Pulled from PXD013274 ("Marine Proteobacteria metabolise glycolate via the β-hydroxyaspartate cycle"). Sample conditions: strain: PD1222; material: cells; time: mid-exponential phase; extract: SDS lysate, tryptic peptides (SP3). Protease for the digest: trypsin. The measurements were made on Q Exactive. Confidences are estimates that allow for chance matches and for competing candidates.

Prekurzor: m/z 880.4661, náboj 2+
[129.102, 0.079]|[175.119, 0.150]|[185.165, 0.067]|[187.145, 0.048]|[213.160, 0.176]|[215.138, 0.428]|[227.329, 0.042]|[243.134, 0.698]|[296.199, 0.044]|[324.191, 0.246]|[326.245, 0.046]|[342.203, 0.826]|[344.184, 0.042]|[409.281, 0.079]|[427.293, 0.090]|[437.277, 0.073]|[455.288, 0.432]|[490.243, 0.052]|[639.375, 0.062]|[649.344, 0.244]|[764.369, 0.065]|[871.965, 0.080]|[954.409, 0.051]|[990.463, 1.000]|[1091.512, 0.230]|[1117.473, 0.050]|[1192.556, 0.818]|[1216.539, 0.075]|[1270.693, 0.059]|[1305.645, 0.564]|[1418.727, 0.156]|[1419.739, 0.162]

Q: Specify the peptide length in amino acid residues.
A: Length: 15 residues.

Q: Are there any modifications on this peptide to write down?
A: No reportable modification.

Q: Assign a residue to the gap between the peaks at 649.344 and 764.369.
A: It works out to 115.025, which fits aspartate (D) (residue mass 115.027).

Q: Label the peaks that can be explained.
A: 175.119 (y1 +R); 649.344 (y5); 764.369 (y6 +D); 990.463 (y8 +PE); 1091.512 (y9 +T); 1192.556 (y10 +T); 1305.645 (y11 +I); 1418.727 (y12 +I); 243.134 (b2 +EI); 342.203 (b3 +V); 455.288 (b4 +I); 324.191 (b3-H2O); 437.277 (b4-H2O); 215.138 (a2); 427.293 (a4); 185.165 (IV-CO internal); 213.160 (IV internal); 326.245 (IVI internal); 1419.739 (y12 isotope)

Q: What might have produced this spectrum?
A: EIVIITTPEDQAQFR [high, 99%]

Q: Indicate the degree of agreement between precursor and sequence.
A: The calculated m/z is 880.4649, so the error is +1.4 ppm.